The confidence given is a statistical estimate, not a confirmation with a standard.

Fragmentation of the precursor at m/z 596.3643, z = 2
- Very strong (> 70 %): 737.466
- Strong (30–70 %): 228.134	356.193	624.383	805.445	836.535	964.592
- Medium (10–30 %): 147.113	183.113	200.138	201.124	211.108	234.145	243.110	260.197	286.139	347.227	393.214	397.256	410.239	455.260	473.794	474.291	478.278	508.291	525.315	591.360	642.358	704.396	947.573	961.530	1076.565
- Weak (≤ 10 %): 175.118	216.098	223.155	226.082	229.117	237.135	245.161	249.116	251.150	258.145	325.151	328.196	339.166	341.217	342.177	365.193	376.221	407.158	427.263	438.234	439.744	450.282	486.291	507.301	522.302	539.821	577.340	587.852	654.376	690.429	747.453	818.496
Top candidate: LNQVLVQHIK
P(correct): 99%
Theoretical neutral mass: 1190.7135 Da | Error: +0.4 ppm | Matched intensity: 61% | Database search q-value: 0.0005 | Precursor neutral mass: 1190.714 Da
Ions assigned: 147.11 (y(1)); 200.14 (a(2)); 211.11 (b(2)-NH3); 223.16 (internal HI-CO); 228.13 (b(2)); 243.11 (internal NQ); 251.15 (internal HI); 260.20 (y(2)); 328.20 (a(3)); 339.17 (b(3)-NH3); 341.22 (internal QVL); 342.18 (internal NQV); 356.19 (b(3)); 365.19 (internal VQH); 397.26 (y(3)); 427.26 (a(4)); 438.23 (b(4)-NH3); 455.26 (b(4)); 474.29 (y(8)-NH3 2+); 478.28 (internal LVQH); 507.30 (y(4)-H2O); 508.29 (y(4)-NH3); 525.32 (y(4)); 539.82 (y(9) 2+); 587.85 (parent-NH3 2+); 624.38 (y(5)); 737.47 (y(6)); 836.54 (y(7)); 947.57 (y(8)-NH3); 964.59 (y(8))

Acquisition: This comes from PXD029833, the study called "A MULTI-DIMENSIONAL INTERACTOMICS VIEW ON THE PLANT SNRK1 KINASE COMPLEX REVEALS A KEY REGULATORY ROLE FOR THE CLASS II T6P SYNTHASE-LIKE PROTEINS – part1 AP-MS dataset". The biological material was derived from Arabidopsis thaliana. Digestion: trypsin.